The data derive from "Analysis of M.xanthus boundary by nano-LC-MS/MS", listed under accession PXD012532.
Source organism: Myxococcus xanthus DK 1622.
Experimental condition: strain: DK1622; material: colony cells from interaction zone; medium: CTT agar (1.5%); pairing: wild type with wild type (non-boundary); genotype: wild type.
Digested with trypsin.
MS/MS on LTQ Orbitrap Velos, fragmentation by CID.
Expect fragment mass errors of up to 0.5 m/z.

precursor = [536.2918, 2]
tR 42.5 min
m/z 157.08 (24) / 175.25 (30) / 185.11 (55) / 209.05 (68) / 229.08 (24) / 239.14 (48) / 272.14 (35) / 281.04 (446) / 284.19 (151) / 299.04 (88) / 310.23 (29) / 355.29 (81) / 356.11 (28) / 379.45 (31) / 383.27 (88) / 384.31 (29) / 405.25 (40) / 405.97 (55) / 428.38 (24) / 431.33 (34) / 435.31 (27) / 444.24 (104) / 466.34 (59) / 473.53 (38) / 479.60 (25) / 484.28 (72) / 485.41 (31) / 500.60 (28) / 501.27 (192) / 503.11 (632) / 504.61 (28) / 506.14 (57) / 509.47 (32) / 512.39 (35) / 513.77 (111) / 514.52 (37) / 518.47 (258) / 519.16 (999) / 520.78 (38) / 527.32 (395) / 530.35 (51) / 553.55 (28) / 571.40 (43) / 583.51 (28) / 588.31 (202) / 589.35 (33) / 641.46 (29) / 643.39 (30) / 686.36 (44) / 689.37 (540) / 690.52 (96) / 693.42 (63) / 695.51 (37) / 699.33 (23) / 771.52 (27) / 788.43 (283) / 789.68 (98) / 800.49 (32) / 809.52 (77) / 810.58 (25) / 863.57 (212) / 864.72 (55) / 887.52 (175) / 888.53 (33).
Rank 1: LAVVTSDNPR 99%
Modifications: none | Chemical formula: C45H78N14O16 | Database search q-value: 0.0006 | Species: Myxococcus xanthus | Neutral mass: 1070.569 Da | Peptide ends: one end was not made by the enzyme
Labelled peaks: 175.25 y1, 185.11 b2, 272.14 y2, 284.19 b3, 355.29 a4, 383.27 b4, 384.31 b4 iso1, 444.24 y8^2, 466.34 b5-H2O, 501.27 y4, 527.32 precursor-H2O^2, 571.40 b6, 588.31 y5, 589.35 y5 iso1, 686.36 b7, 689.37 y6, 690.52 y6 iso1, 788.43 y7, 800.49 b8, 887.52 y8, 888.53 y8 iso1